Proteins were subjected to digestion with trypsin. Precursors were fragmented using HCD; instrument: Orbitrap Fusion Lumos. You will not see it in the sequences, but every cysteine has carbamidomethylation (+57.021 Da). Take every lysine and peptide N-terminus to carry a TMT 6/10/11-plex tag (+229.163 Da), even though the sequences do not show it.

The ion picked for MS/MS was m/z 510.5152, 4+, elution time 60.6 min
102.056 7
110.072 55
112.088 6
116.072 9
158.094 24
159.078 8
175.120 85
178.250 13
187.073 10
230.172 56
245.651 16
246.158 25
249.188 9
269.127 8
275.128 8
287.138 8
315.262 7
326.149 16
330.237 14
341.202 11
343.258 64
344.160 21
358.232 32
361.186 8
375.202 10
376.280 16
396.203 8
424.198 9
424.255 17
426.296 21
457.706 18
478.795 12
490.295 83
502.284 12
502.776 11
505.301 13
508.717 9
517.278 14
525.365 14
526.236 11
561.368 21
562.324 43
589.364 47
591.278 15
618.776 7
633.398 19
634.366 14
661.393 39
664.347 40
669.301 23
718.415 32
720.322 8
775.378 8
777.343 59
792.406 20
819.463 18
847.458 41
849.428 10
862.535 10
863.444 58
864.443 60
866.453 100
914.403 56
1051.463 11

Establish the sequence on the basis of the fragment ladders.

Precursor m/z 510.5152 at 4+ works out to 2038.032 Da neutral mass.

For the y series, read from the C-terminus and start from water plus a proton (19.018):
y1 175.120: +156.102 = R
y2 246.158: +71.038 = A
y3 375.202: +129.044 = E
y5 591.278: +216.076 = possibly D + T, or E + S (order not shown)
y6 720.322: +129.044 = E
y7 777.343: +57.021 = G
y8 914.403: +137.060 = H
y9 1051.463: +137.060 = H
Subtract the last y ion from the whole peptide (MH+): 987.58 = a stretch of undetermined residues

Series: b; read from: N-terminus; start: a proton (1.007):
b1 343.258: +342.251 = L/I with the terminal +229.16
b2 490.295: +147.037 = M(+15.99)
b3 589.364: +99.069 = V

Given the precursor mass, the b ion at 589.364 and the y ion at 1051.463 break bonds that are 399.22 apart: a stretch of undetermined residues

That gives LM[+15.9949]V{399.22}HHGE{216.076}EAR; these steps do not settle the rest. L = Leu or Ile.

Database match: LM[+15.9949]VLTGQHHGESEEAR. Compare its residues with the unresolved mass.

399.22 Da is LTGQ, whose residues add up to 399.212.
216.076 Da is SE, whose residues add up to 216.075.
Peptide mass: 2038.010 Da (calculated).

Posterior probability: 99%
Ions assigned: y1 = 175.120, y2 = 246.158, y3 = 375.202, y5 = 591.278, y6 = 720.322, y7 = 777.343, y8 = 914.403, y8^2+ = 457.706, y9 = 1051.463, y9^2+ = 526.236, y11^2+ = 618.776, y12^2+ = 669.301, y14^2+ = 775.378, b1 = 343.258, b2 = 490.295, b3 = 589.364, y1-NH3 = 158.094, y5-H2O^2+ = 287.138, b2-CH4SO = 426.296, b3-CH4SO = 525.365, a1 = 315.262, a3 = 561.368, internal-TG = 159.078, internal-GE = 187.073, internal-HH = 275.128, internal-TGQH = 424.198, immonium E = 102.056, immonium H = 110.072, immonium R-NH3 = 112.088, tag ion = 230.172